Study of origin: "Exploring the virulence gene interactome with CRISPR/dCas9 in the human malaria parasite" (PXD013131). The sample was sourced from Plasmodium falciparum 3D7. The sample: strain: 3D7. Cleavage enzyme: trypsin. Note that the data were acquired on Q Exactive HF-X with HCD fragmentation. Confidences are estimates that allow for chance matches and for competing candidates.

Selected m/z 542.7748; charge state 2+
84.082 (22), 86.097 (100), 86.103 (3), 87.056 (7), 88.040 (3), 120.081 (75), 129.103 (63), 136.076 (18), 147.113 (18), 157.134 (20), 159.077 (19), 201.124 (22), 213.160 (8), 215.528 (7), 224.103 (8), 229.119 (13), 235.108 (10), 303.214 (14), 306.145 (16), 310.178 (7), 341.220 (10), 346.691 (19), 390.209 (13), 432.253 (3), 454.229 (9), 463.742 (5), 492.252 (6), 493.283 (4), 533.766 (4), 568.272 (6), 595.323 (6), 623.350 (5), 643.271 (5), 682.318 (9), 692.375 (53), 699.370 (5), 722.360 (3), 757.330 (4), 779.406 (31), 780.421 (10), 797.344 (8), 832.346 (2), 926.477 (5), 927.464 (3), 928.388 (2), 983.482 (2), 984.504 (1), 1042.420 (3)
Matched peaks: 120.08 = immonium F, 692.38 = y5, 779.41 = y6, 84.08 = immonium K-NH3, 346.69 = y5²⁺, 159.08 = b2, 136.08 = immonium Y, 306.15 = b3, 303.21 = y2, 390.21 = y6²⁺, 235.11 = internal FS, 492.25 = y8²⁺, 595.32 = y4, 926.48 = y7, 463.74 = y7²⁺, 533.77 = precursor-H2O²⁺, 432.25 = y3
Leading candidate: TGFSPYEKR
Certainty: 0.99
Molecular formula: C49H73N13O15 | Calculated mass: 1083.5349 Da | Mass error: +0.1 ppm | Protein: 60S ribosomal protein L36 (PF3D7_1109900, Q8I713) | Residues: 52-60 | Neutral mass: 1083.535 Da | Residues whose order the peaks leave open: K8-R9